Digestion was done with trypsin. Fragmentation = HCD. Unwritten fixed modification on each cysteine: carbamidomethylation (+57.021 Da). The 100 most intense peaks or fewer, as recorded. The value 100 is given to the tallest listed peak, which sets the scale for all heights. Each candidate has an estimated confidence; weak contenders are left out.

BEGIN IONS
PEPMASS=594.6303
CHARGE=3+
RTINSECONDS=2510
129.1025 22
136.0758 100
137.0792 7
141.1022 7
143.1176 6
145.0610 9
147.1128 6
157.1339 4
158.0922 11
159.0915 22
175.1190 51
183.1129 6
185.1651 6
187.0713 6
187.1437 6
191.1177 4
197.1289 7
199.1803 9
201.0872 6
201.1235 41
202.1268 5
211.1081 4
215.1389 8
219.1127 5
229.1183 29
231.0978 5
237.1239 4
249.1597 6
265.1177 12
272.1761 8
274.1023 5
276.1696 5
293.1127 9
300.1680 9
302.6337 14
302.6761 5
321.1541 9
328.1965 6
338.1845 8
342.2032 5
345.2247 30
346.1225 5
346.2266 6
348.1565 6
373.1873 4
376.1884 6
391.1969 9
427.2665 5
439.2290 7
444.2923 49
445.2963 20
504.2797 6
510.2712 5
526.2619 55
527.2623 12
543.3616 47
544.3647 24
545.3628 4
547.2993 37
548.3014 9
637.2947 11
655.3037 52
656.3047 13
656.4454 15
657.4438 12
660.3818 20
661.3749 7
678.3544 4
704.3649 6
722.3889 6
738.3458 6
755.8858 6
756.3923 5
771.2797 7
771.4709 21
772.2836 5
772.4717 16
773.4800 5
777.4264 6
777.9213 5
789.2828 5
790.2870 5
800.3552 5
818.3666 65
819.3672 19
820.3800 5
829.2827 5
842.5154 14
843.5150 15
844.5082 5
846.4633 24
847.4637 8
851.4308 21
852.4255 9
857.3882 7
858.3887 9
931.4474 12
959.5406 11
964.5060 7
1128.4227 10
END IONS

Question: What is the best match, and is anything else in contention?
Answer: {"FKDIFAEIYESTYR": "99%"}

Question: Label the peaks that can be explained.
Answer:
* 136.0758 = imm(Y)
* 818.3666 = y6
* 526.2619 = y4
* 655.3037 = y5
* 175.1190 = y1
* 851.4308 = b7
* 819.3672 = y6 M+1
* 656.3047 = y5 M+1
* 527.2623 = y4 M+1
* 931.4474 = y7
* 158.0922 = y1-17
* 637.2947 = y5-18
* 321.1541 = y2-17
* 391.1969 = b3
* 338.1845 = y2
* 439.2290 = y3
* 964.5060 = b8
* 137.0792 = imm(Y) M+1
* 722.3889 = b6
* 376.1884 = internal DIF
* 504.2797 = b4
* 348.1565 = internal FAE
* 800.3552 = y6-18
* 276.1696 = b2
* 373.1873 = b3-18

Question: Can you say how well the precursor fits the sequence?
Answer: The m/z calculates to 594.6297, so the error is +1.0 ppm.